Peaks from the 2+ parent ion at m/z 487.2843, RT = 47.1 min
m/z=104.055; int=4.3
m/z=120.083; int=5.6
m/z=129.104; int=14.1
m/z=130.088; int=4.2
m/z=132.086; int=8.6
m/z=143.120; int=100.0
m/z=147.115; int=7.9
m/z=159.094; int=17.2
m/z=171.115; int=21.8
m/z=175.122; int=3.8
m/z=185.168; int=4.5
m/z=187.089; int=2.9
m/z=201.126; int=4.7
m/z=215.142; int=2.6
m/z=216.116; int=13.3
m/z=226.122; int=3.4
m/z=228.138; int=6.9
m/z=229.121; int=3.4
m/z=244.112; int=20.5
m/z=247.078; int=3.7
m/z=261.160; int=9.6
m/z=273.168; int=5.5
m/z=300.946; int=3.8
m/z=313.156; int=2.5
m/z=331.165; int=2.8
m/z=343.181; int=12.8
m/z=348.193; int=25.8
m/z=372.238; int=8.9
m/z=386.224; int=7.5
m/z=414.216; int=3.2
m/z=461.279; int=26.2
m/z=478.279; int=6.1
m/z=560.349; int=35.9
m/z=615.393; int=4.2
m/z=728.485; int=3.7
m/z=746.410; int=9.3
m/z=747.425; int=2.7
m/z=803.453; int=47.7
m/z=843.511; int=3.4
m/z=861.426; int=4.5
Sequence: GIGWVISNK
P(correct): 0.99
Mods: none
Elemental formula: C45H72N12O12
Error: +15.2 ppm
Backbone bonds with an ion: 7 of 8
Protein: Class I SAM-dependent rRNA methyltransferase (rlmI, A0A1D2K448)
Position in protein: 57-65
Species: Brochothrix thermosphacta
Measured neutral mass: 972.554 Da
Order not fixed by the main ion series: G1-I2
Peak labels:
m/z=104.055; int=4.3; ion=?
m/z=120.083; int=5.6; ion=?
m/z=129.104; int=14.1; ion=y1-H2O
m/z=130.088; int=4.2; ion=y1-NH3
m/z=132.086; int=8.6; ion=?
m/z=143.120; int=100.0; ion=a2
m/z=147.115; int=7.9; ion=y1
m/z=159.094; int=17.2; ion=imm W
m/z=171.115; int=21.8; ion=b2
m/z=175.122; int=3.8; ion=?
m/z=185.168; int=4.5; ion=?
m/z=187.089; int=2.9; ion=?
m/z=201.126; int=4.7; ion=internal IS
m/z=215.142; int=2.6; ion=?
m/z=216.116; int=13.3; ion=internal GW-CO
m/z=226.122; int=3.4; ion=?
m/z=228.138; int=6.9; ion=b3
m/z=229.121; int=3.4; ion=?
m/z=244.112; int=20.5; ion=internal GW
m/z=247.078; int=3.7; ion=?
m/z=261.160; int=9.6; ion=y2
m/z=273.168; int=5.5; ion=?
m/z=300.946; int=3.8; ion=?
m/z=313.156; int=2.5; ion=?
m/z=331.165; int=2.8; ion=y3-NH3
m/z=343.181; int=12.8; ion=internal GWV
m/z=348.193; int=25.8; ion=y3
m/z=372.238; int=8.9; ion=?
m/z=386.224; int=7.5; ion=a4
m/z=414.216; int=3.2; ion=b4
m/z=461.279; int=26.2; ion=y4
m/z=478.279; int=6.1; ion=parent-H2O^2
m/z=560.349; int=35.9; ion=y5
m/z=615.393; int=4.2; ion=?
m/z=728.485; int=3.7; ion=?
m/z=746.410; int=9.3; ion=?
m/z=747.425; int=2.7; ion=?
m/z=803.453; int=47.7; ion=y7
m/z=843.511; int=3.4; ion=?
m/z=861.426; int=4.5; ion=?

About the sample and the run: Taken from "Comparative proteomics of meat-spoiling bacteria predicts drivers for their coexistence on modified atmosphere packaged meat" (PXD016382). Sample conditions: material: bacterial cells; medium: meat simulation medium; time: exponential growth phase. The peptides result from digestion with trypsin. The mass spectrometer used was Q Exactive HF-X, with HCD as the fragmentation method.